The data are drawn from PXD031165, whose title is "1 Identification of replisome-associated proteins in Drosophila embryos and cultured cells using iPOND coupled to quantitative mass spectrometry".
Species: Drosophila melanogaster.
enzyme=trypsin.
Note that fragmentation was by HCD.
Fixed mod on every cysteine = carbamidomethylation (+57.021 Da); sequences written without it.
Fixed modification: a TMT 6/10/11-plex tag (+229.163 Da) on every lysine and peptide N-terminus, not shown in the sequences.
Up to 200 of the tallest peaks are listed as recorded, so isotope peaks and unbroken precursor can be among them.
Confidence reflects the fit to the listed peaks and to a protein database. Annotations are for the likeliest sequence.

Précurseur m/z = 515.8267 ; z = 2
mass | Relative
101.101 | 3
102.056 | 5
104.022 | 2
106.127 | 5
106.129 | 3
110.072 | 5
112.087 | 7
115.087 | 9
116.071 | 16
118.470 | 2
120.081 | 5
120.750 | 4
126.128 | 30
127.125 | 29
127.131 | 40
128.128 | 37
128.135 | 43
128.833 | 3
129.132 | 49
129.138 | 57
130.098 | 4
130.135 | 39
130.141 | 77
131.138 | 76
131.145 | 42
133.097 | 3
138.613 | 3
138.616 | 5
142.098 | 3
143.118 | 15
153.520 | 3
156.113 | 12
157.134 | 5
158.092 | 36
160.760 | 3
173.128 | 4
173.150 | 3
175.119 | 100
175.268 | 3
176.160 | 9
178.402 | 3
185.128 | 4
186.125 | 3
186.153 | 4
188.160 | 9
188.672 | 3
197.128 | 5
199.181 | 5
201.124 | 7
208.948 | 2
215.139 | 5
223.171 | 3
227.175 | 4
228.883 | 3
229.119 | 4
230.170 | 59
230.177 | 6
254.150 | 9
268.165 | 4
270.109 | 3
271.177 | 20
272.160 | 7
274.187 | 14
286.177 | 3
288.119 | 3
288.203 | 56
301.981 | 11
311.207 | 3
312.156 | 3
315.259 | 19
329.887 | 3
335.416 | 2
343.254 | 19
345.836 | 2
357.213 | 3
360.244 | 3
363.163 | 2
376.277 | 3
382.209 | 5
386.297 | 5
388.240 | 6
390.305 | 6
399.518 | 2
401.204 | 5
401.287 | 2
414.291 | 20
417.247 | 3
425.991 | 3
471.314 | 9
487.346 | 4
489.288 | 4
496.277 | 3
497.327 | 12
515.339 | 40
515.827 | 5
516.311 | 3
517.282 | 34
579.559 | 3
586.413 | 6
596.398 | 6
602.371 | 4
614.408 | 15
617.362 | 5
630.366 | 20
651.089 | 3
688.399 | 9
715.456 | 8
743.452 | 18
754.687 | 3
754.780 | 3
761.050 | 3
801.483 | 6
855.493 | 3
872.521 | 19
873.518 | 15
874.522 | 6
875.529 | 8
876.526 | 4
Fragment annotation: 102.056 Imm-E; 112.087 Imm-R-NH3; 126.128 reporter; 127.125 reporter; 127.131 reporter; 128.128 reporter; 128.135 reporter; 129.132 reporter; 129.138 reporter; 130.135 reporter; 130.141 reporter; 131.138 reporter; 131.145 reporter; 158.092 y_1-NH3; 173.128 int TV-CO; 175.119 y_1; 201.124 int TV; 229.119 int VE; 230.170 whole tag; 254.150 int ATV-H2O; 271.177 y_2-NH3; 272.160 int ATV; 288.203 y_2; 315.259 a_1; 343.254 b_1; 386.297 a_2; 401.204 int ATVE; 414.291 b_2; 417.247 y_3; 487.346 a_3; 497.327 b_3-H2O; 515.827 precursor++; 586.413 a_4; 596.398 b_4-H2O; 614.408 b_4; 617.362 y_5; 688.399 y_6; 715.456 a_5; 743.452 b_5
Best match: LATVELR
Conf.: 85%
Next best: something else (prob. 15%)
Theoretical neutral mass: 1029.6385 Da; Explained intensity: 68%; Bonds covered: 5 of 6